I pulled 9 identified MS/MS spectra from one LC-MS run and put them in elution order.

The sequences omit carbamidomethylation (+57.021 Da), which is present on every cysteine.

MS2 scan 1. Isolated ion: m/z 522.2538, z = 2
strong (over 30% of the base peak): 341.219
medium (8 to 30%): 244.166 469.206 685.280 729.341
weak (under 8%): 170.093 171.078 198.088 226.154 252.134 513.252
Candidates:
* QSVGDSEPPK: fairly high
Molecular formula: C43H70N12O18
Intensity explained: 92%
Protein match: Resistance-Nodulation-Cell Division (RND) multidrug efflux membrane fusion protein MexE (mexE, Q9I0Y9)
Organism: Pseudomonas aeruginosa
Residues the ladder does not order: Q1-V3, G4-E7, P9-K10
Assignments: {"y2": 244.166, "y3": 341.219, "y7": 729.341, "y2-18": 226.154, "b2-18": 198.088, "b5-18": 469.206, "b7-18": 685.280, "precursor-18^2+": 513.252}

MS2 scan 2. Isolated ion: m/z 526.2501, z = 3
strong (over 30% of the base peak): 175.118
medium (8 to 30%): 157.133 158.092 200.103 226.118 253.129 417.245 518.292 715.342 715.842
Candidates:
* FDRPQANDDTLER: fairly high
Molecular formula: C65H101N21O25
Intensity explained: 78%
Protein match: Endonuclease/exonuclease/phosphatase domain-containing protein (PA3958, Q9HX58)
Organism: Pseudomonas aeruginosa
Residues the ladder does not order: F1-A6, N7-D9, L11-E12
Assignments: {"y1": 175.118, "y3": 417.245, "y4": 518.292, "b6": 715.342, "y1-17": 158.092, "int. QA": 200.103, "int. PQ": 226.118}

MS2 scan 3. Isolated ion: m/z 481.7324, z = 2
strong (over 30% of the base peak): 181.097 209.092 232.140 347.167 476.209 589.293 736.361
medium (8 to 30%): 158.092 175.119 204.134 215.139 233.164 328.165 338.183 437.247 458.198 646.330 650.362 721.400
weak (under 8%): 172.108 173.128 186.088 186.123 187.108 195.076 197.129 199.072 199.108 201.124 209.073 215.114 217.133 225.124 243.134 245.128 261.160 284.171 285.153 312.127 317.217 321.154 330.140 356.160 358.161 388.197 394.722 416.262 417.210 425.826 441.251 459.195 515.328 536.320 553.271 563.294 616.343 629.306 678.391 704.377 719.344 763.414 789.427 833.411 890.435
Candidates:
* EPFLEDGR: high
Molecular formula: C42H63N11O15
Intensity explained: 71%
Protein match: Phosphogluconate dehydratase (edd, P31961)
Organism: Pseudomonas aeruginosa
Residues the ladder does not order: none
Assignments: {"y1": 175.119, "y2": 232.140, "y3": 347.167, "y4": 476.209, "y5": 589.293, "y6": 736.361, "y7": 833.411, "y7^2+": 417.210, "y1-17": 158.092, "y2-17": 215.114, "y3-17": 330.140, "y4-18": 458.198, "b2-18": 209.092, "b3-18": 356.160, "a2": 199.108, "int. LE-28": 215.139, "int. PF-28": 217.133, "int. LE-18": 225.124, "int. FL-28": 233.164, "int. LE": 243.134, "int. PF": 245.128, "int. FL": 261.160, "int. LED": 358.161}

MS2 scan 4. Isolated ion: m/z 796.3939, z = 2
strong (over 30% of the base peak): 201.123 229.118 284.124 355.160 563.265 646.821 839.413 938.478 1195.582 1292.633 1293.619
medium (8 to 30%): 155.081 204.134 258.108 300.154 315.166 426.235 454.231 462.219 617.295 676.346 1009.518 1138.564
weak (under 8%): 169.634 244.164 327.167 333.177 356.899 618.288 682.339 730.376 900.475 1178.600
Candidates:
* DLAPGEAVYITEEGK: high
Molecular formula: C70H110N16O26
Intensity explained: 91%
Protein match: Amidophosphoribosyltransferase (purF, Q51342)
Organism: Pseudomonas aeruginosa
Residues the ladder does not order: D1-L2, G14-K15
Assignments: {"y2": 204.134, "y3": 333.177, "y4": 462.219, "y5": 563.265, "y6": 676.346, "y7": 839.413, "y8": 938.478, "y9": 1009.518, "y10": 1138.564, "y11": 1195.582, "y12": 1292.633, "y12^2+": 646.821, "y13^2+": 682.339, "b2": 229.118, "b3": 300.154, "b5": 454.231, "y3-18": 315.166, "a2": 201.123, "a5": 426.235, "int. PG": 155.081, "int. GEA": 258.108, "int. PGE": 284.124, "int. APGE": 355.160, "int. PGEAVY": 617.295}

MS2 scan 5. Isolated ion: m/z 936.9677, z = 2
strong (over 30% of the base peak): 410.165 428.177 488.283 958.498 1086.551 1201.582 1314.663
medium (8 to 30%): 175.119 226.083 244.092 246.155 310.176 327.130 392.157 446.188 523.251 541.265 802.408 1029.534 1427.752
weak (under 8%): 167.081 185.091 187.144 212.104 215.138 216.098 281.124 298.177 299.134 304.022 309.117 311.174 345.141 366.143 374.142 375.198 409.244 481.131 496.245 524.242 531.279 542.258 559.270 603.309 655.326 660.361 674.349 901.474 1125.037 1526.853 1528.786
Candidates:
* ENTTIIDGAGVQADIEAR: high
Molecular formula: C77H129N23O31
Intensity explained: 77%
Protein match: Chaperonin GroEL (groEL, P30718)
Organism: Pseudomonas aeruginosa
Residues the ladder does not order: E1-N2
Assignments: {"y1": 175.119, "y2": 246.155, "y3": 375.198, "y4": 488.283, "y5": 603.309, "y6": 674.349, "y7": 802.408, "y8": 901.474, "y9": 958.498, "y10": 1029.534, "y11": 1086.551, "y12": 1201.582, "y13": 1314.663, "y14": 1427.752, "y15": 1528.786, "b2": 244.092, "b3": 345.141, "b4": 446.188, "b5": 559.270, "b2-18": 226.083, "b3-18": 327.130, "b4-18": 428.177, "b5-18": 541.265, "b6-17": 655.326, "a2": 216.098, "a5": 531.279, "int. TI-28": 187.144, "int. TI": 215.138}

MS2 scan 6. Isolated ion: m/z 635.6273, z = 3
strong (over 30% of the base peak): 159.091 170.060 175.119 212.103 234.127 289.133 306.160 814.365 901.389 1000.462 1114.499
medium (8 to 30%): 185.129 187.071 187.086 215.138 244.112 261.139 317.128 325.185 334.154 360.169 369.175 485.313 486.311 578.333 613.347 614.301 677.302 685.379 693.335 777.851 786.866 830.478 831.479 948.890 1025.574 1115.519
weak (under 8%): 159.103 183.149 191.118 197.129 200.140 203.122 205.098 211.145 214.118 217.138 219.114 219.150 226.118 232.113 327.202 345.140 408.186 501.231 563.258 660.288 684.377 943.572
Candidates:
* WFADGTLNVSHNCLDR: high
Molecular formula: C82H121N25O26S
Intensity explained: 51%
Protein match: Acetyl-coenzyme A synthetase 1 (acsA1, Q9I558)
Organism: Pseudomonas aeruginosa
Residues the ladder does not order: W1-F2, A3-D4, G5-T6, C13-D15
Assignments: {"y1": 175.119, "y4": 563.258, "y5": 677.302, "y6": 814.365, "y7": 901.389, "y8": 1000.462, "y9": 1114.499, "y10^2+": 614.301, "y12^2+": 693.335, "b2": 334.154, "y14-17^2+": 777.851, "b6-18": 660.288, "a2": 306.160, "int. AD": 187.071, "int. FA-28": 191.118, "int. TL-18": 197.129, "int. NV": 214.118, "int. TL": 215.138, "int. FA": 219.114, "int. LNV": 327.202, "int. ADGT": 345.140, "W immonium": 159.091}

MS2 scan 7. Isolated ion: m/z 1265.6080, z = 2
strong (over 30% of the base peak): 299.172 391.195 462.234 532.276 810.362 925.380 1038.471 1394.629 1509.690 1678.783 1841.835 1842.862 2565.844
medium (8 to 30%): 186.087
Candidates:
* LYNAVQYGIDANGLIDYDEVER: fairly high
Molecular formula: C112H168N28O39
Intensity explained: 66%
Protein match: Serine hydroxymethyltransferase 3 (glyA3, Q9HVI7)
Organism: Pseudomonas aeruginosa
Residues the ladder does not order: L1-N3, V5-Q6, G8-L14, Y17-D18, E19-R22
Assignments: {"y4": 532.276, "y6": 810.362, "y7": 925.380, "y8": 1038.471, "y15": 1678.783, "y16": 1841.835, "b3": 391.195, "b4": 462.234, "int. NA": 186.087, "int. AVQ": 299.172}

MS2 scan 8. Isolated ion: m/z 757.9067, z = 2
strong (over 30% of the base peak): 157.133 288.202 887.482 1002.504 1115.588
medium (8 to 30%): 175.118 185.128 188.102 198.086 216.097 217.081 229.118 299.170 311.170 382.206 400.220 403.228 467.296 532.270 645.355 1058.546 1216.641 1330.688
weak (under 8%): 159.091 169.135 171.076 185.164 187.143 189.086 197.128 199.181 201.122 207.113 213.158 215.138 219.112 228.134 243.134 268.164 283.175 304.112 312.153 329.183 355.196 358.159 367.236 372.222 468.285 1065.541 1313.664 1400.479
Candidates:
* ALNTIDELIEDIR: high
Molecular formula: C65H111N17O24
Intensity explained: 85%
Protein match: 3,4-dihydroxy-2-butanone 4-phosphate synthase (ribB, Q9HWX4)
Organism: Pseudomonas aeruginosa
Residues the ladder does not order: A1-L2, E7-L8
Assignments: {"y1": 175.118, "y2": 288.202, "y3": 403.228, "y4": 532.270, "y5": 645.355, "y7": 887.482, "y8": 1002.504, "y9": 1115.588, "y10": 1216.641, "y11": 1330.688, "b2": 185.128, "b3": 299.170, "b4": 400.220, "y11-17": 1313.664, "b4-18": 382.206, "a2": 157.133, "a4": 372.222, "int. TI-28": 187.143, "int. NT-28": 188.102, "int. TI-18": 197.128, "int. NT-18": 198.086, "int. ID-28": 201.122, "int. TI": 215.138, "int. NT": 216.097, "int. LN": 228.134, "int. ID": 229.118, "int. EL": 243.134, "int. LNT-18": 311.170, "int. LNT": 329.183, "int. IDE": 358.159}

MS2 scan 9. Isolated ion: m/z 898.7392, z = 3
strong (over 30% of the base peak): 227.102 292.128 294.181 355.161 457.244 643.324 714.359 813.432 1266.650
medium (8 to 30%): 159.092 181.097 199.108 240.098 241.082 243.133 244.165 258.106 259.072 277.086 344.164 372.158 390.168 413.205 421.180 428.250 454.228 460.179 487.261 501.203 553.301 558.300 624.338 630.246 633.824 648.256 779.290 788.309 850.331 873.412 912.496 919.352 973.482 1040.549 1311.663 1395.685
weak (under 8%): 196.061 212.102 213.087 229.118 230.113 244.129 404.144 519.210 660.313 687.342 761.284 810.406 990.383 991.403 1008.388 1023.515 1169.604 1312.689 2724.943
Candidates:
* EM(+15.99)IEEMASAYQEPEQVVAWYFK: high
Molecular formula: C122H176N26O39S2
Intensity explained: 78%
Protein match: Trigger factor (tig, Q9I2U2)
Organism: Pseudomonas aeruginosa
Residues the ladder does not order: E1-M2, S8-A9, Y10-Q11, F21-K22
Assignments: {"y2": 294.181, "y3": 457.244, "y4": 643.324, "y5": 714.359, "y6": 813.432, "y7": 912.496, "y8": 1040.549, "y9": 1169.604, "y10": 1266.650, "y10^2+": 633.824, "y11": 1395.685, "b2": 277.086, "b3": 390.168, "b4": 519.210, "b5": 648.256, "b6": 779.290, "b7": 850.331, "b9": 1008.388, "y8-17": 1023.515, "b2-64": 213.087, "b2-18": 259.072, "b3-18": 372.158, "b4-18": 501.203, "b5-18": 630.246, "b6-18": 761.284, "b8-18": 919.352, "b9-18": 990.383, "int. EP-28": 199.108, "int. ASA-18": 212.102, "int. EP": 227.102, "int. ASA": 230.113, "int. QE-18": 240.098, "int. IE": 243.133, "int. QE": 258.106, "int. YQ": 292.128, "int. QEP": 355.161, "int. PEQV": 454.228, "int. PEQVV": 553.301, "int. PEQVVA": 624.338, "W immonium": 159.092}
Looks chimeric with: HAHFVLDGSGPAELEAPSLDAYPEIVWEAGPSAR, charge 4, m/z 897.94; its peaks: y5 487.261, y6 558.300, y7 687.342, y12 1311.663

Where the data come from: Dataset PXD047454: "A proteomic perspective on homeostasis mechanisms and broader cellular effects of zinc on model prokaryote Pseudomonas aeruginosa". The sample was prepared from Pseudomonas aeruginosa PAO1. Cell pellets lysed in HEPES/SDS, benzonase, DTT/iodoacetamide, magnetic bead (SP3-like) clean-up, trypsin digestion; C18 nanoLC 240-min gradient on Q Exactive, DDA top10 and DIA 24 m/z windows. Experimental condition: material: cells; medium: M9 minimal medium; time: 16 h (mid-log phase). Peptides were produced with trypsin as the protease. Instrument used: Q Exactive.